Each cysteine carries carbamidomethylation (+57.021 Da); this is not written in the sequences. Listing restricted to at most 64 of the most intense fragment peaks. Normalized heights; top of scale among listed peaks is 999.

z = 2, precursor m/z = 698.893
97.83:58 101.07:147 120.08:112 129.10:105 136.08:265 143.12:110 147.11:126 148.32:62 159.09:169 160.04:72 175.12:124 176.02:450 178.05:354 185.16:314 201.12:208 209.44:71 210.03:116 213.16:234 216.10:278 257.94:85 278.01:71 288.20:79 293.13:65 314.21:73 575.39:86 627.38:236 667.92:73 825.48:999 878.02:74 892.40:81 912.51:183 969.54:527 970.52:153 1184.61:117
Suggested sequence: VLSQGSPTPIEIR
P(correct): 99%
PTMs: none | Elemental formula: C61H105N17O20 | Calculated monoisotopic mass: 1395.7722 Da | Backbone bonds with an ion: 7 of 12 | Precursor neutral mass: 1395.771 Da
Peak annotations: 175.12 [y1]; 288.20 [y2]; 627.38 [y5]; 825.48 [y7]; 912.51 [y8]; 969.54 [y9]; 213.16 [b2]; 185.16 [a2]; 201.12 [internal LS]; 216.10 [internal SQ]; 101.07 [Q immonium]

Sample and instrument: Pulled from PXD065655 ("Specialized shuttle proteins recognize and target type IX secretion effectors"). Material from Flavobacterium johnsoniae was analysed. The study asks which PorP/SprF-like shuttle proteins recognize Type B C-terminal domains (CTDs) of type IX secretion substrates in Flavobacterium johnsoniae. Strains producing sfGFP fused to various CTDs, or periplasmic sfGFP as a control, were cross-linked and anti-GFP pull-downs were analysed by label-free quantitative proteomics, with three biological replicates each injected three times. The sample: strain: CJ1827 (streptomycin-resistant derivative of ATCC 17061); material: cell lysate; medium: Casitone Yeast Extract (CYE); extract: anti-GFP co-immunoprecipitation after DSSO cross-linking. The digest was prepared with trypsin. The instrument in this experiment was Q Exactive Plus. The peak lists were processed by MaxQuant, which moves fragments of known charge to their 1+ m/z.